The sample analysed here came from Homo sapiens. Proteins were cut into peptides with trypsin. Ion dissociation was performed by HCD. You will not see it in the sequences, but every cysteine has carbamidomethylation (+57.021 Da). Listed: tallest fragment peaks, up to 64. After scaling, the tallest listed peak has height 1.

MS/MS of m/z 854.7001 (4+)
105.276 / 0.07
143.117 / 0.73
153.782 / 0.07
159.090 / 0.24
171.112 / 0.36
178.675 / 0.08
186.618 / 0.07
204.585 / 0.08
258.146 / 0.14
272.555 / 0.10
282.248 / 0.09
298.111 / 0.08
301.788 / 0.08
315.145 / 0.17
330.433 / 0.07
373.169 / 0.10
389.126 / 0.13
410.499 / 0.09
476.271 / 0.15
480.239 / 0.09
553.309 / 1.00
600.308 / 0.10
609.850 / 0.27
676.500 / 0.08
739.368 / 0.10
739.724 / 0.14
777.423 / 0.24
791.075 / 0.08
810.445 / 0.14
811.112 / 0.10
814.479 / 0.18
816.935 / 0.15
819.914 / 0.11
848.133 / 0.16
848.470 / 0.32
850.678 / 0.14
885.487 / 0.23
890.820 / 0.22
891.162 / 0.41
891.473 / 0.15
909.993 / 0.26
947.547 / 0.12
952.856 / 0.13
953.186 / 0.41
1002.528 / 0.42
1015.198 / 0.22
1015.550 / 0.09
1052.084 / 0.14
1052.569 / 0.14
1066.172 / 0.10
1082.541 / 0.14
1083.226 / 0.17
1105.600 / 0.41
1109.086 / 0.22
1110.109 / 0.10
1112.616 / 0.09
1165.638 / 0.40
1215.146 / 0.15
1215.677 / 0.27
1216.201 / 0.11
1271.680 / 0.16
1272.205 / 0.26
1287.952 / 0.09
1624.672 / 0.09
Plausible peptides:
1. GLSDGEWQLVLNVWGKVEADIPGHGQEVLIR isolated at M+1 | fairly high, 90%
Theoretical neutral mass: 3413.7732 Da
Explained intensity: 63%
Backbone bonds with an ion: 16 of 30
Protein: Myoglobin (MB, P02144)
Organism: Homo sapiens
Ion assignments: 553.309 y10 2+ | 143.117 a2 | 1002.528 y18 2+ | 953.186 y25 3+ isotope | 1105.600 y10 | 891.162 y24 3+ isotope | 1165.638 y21 2+ | 171.112 b2 | 848.470 y23 3+ isotope | 609.850 y11 2+ | 777.423 y21 3+ | 159.090 immonium W | 1109.086 y20 2+ | 890.820 y24 3+ | 814.479 y7 | 315.145 WQ internal | 848.133 y23 3+ | 476.271 y8 2+ | 816.935 y15 2+ | 1215.146 y22 2+ | 258.146 b3 | 739.724 y20 3+ | 1052.084 y19 2+ | 810.445 y22 3+ | 952.856 y25 3+ | 389.126 SDGE internal | 373.169 b4